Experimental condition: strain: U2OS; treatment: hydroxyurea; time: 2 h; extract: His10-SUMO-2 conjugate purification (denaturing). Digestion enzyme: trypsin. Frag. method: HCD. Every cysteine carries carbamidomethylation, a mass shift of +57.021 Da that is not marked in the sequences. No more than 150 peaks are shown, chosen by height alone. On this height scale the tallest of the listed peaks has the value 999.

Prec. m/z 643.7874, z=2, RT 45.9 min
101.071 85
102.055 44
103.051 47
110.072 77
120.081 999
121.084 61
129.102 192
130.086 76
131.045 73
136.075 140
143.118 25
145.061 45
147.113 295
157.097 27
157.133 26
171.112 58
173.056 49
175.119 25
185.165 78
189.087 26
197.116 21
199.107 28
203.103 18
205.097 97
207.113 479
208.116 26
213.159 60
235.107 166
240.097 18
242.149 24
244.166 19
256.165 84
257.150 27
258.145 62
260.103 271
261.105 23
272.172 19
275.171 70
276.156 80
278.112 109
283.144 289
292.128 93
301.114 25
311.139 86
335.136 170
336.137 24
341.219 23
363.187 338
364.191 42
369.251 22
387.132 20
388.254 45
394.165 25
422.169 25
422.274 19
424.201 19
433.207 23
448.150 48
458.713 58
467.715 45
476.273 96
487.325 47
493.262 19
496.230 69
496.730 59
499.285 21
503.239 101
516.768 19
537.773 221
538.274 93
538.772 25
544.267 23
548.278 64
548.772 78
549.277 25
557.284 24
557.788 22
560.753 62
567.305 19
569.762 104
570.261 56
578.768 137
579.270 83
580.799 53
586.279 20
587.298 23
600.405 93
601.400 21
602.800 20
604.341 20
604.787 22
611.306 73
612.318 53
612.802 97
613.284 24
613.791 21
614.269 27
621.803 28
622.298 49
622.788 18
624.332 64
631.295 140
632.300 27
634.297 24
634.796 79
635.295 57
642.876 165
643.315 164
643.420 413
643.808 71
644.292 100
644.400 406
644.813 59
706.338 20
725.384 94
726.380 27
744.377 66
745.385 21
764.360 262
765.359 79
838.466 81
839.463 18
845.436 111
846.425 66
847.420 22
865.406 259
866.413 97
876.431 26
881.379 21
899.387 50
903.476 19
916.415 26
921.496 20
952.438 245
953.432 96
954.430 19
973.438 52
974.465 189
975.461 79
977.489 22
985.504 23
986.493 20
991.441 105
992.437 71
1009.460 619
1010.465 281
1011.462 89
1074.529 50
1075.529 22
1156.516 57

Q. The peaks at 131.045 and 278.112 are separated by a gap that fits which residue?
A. The interval measures 147.067 and matches phenylalanine (F), residue mass 147.068.

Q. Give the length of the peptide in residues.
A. Number of residues: 11.

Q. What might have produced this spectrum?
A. [+43.0058]-SFGSTCQLSEK
Est. probability: 99%

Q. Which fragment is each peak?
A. imm(Q) (101.071), imm(E) (102.055), a1 (103.051), imm(F) (120.081), imm(F) isotope (121.084), y1-H2O (129.102), y1-NH3 (130.086), b1 (131.045), internal GS (145.061), y1 (147.113), internal ST (189.087), internal FG (205.097), internal QL (242.149), y2-H2O (258.145), b2-H2O (260.103), b2-H2O isotope (261.105), y2 (276.156), b2 (278.112), internal FGS (292.128), b3 (335.136), b3 isotope (336.137), y3 (363.187), y3 isotope (364.191), b4 (422.169), y7-H2O²⁺ (424.201), y7²⁺ (433.207), y8-H2O²⁺ (467.715), y4 (476.273), y9-H2O²⁺ (496.230), y9-H2O²⁺ isotope (496.730), y10-H2O²⁺ (569.762), y10-H2O²⁺ isotope (570.261), y10²⁺ (578.768), y10²⁺ isotope (579.270), y5-NH3 (587.298), y6 (764.360), y6 isotope (765.359), y7 (865.406), y7 isotope (866.413), y8 (952.438), y9-H2O (991.441), y9-H2O isotope (992.437), y9 (1009.460), y9 isotope (1010.465), y9 2nd isotope (1011.462), y10 (1156.516)

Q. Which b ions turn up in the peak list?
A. b1, b2, b3 and b4.